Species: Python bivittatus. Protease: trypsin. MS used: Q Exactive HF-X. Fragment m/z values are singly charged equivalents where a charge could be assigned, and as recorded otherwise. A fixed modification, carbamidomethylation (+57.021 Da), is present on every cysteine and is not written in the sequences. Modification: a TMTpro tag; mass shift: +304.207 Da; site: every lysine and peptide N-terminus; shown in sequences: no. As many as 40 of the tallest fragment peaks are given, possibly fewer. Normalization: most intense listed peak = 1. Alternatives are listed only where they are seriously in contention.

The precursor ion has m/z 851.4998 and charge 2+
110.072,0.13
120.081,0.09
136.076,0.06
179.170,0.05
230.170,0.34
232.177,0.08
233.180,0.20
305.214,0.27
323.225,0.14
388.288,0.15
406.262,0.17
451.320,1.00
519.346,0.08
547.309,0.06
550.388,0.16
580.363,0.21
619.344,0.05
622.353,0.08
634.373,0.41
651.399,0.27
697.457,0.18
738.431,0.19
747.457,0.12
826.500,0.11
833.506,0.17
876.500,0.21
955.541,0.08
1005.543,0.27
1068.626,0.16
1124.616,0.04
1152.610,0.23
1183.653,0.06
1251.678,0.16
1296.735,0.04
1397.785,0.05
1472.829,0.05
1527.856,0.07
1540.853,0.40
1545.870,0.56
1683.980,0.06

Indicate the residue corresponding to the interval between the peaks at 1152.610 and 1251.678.
Observed 99.068, residue mass 99.068, matched to valine (V).

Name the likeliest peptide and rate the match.
TLDLEEFVK [99%]

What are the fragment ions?
y1 451.32
y2 550.39
y3 697.46
y4 826.50
y5 955.54
y6 1068.63
y7 1183.65
y8 1296.74
b1 406.26
b2 519.35
b3 634.37
b4 747.46
b5 876.50
b6 1005.54
b7 1152.61
b8 1251.68
a7 1124.62
imm F 120.08
cleaved tag 305.21